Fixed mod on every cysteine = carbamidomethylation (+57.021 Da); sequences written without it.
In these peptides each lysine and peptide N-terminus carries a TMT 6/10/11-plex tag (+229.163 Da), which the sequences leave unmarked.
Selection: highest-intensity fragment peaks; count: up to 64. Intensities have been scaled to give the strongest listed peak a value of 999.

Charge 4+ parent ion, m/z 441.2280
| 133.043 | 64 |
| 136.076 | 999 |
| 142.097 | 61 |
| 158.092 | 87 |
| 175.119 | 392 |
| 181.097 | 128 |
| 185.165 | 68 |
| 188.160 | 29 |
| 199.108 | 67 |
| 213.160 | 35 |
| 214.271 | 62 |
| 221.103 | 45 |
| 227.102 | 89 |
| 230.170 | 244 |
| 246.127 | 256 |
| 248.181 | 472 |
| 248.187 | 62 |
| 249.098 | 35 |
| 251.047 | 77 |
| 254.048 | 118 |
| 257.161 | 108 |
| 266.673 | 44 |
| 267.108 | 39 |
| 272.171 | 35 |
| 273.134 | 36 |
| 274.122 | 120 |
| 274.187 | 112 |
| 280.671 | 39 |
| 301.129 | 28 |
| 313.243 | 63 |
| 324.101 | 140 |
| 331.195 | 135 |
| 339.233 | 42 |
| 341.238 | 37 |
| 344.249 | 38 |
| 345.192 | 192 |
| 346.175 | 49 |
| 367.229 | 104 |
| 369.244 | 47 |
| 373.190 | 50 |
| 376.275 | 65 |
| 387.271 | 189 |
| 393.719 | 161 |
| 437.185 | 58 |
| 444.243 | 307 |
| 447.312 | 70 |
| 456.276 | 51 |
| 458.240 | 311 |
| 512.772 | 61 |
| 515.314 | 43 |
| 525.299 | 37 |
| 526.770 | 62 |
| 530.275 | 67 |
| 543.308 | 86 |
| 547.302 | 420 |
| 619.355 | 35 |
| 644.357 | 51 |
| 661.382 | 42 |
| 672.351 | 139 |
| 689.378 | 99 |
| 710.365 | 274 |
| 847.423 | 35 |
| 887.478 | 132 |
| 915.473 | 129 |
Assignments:
133.043,Imm-C(cam)
136.076,Imm-Y
158.092,y(1)-NH3
175.119,y(1)
185.165,int(LV-CO)
199.108,int(EP-CO)
213.160,int(LV)
227.102,int(EP)
230.170,whole tag
246.127,int(CL-CO)
249.098,int(EH-H2O)
257.161,y(2)-NH3
267.108,int(EH)
273.134,int(HY-CO)
274.122,int(CL)
274.187,y(2)
280.671,b(3)²⁺
301.129,int(HY)
324.101,int(YC)
345.192,b(4)²⁺
373.190,int(CLV)
387.271,y(3)
393.719,b(5)²⁺
437.185,int(YCL)
456.276,b(2)-NH3
458.240,b(6)²⁺
526.770,b(7)²⁺
530.275,y(4)-NH3
543.308,b(3)-NH3
547.302,y(4)
661.382,a(4)
672.351,b(4)-NH3
689.378,b(4)
710.365,y(5)
847.423,y(6)
887.478,a(6)
915.473,b(6)
Sequences that fit:
* RSSEPEHYCLVR (99%)
PTMs: only the fixed ones; Organism: Mus musculus

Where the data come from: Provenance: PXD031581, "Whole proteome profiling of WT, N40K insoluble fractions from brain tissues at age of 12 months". The sample material stems from Mus musculus. Sample conditions: run type: fraction series; material: hippocampus; time: 12 months of age; extract: RIPA-insoluble fraction (8 M urea, 2% SDS); tmt mix: wild type and N40K transgenic; fraction: 29. enzyme=trypsin. Acquisition: HCD on Q Exactive HF.